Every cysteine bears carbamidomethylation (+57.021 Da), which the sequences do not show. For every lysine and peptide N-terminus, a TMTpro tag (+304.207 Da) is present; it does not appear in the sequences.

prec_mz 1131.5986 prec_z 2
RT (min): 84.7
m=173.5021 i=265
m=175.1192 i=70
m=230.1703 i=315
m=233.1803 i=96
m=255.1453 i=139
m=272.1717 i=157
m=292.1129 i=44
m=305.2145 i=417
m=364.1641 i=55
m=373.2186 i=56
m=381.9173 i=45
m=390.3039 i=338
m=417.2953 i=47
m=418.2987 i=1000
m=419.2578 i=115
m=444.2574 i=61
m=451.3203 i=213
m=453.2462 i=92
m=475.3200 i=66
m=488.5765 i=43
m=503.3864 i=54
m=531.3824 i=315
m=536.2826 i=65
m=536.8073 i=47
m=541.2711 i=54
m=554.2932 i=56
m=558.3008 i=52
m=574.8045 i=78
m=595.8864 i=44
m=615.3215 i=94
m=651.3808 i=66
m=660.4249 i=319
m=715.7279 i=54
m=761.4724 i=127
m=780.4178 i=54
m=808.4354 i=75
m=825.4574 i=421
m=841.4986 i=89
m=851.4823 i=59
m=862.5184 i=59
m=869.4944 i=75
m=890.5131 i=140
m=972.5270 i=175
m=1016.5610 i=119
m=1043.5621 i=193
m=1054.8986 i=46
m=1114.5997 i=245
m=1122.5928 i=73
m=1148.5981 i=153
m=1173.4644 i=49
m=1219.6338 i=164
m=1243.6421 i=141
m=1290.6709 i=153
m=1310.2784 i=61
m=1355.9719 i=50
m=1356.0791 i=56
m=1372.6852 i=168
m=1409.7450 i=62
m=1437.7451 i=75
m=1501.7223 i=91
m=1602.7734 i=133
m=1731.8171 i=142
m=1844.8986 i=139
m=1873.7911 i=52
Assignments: 175.1192 [y1 +R]; 272.1717 [y2 +P]; 373.2186 [y3 +T]; 444.2574 [y4 +A]; 558.3008 [y5 +N]; 615.3215 [y6 +G]; 825.4574 [y8 +PL]; 972.5270 [y9 +F]; 1043.5621 [y10 +A]; 1114.5997 [y11 +A]; 1243.6421 [y12 +E]; 1372.6852 [y13 +E]; 1501.7223 [y14 +E]; 1602.7734 [y15 +T]; 1731.8171 [y16 +E]; 1844.8986 [y17 +L]; 418.2987 [b1 +L]; 531.3824 [b2 +L]; 660.4249 [b3 +E]; 761.4724 [b4 +T]; 890.5131 [b5 +E]; 1148.5981 [b7 +EE]; 1219.6338 [b8 +A]; 1290.6709 [b9 +A]; 1437.7451 [b10 +F]; 255.1453 [y2-NH3]; 541.2711 [y5-NH3]; 808.4354 [y8-NH3]; 390.3039 [a1]; 503.3864 [a2]; 862.5184 [a5]; 1409.7450 [a10]; 1122.5928 [p-H2O(2+)]; 453.2462 [internal-PLGNA]; 554.2932 [internal-PLGNAT]; 305.2145 [tag ion]
Leading candidate: LLETEEEAAFPLGNATPR
How sure: very strong
PTMs: only the fixed ones | Formula: C94[13C]7H161N23[15N]2O33 | Bond coverage: 16 of 17 | Order not fixed by the main ion series: P11-L12

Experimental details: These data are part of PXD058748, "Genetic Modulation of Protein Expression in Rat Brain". Material from Rattus norvegicus was analysed. Conditions of this sample: material: whole brain. Digestion of the proteins employed trypsin. Instrument and fragmentation method: Orbitrap Fusion, HCD.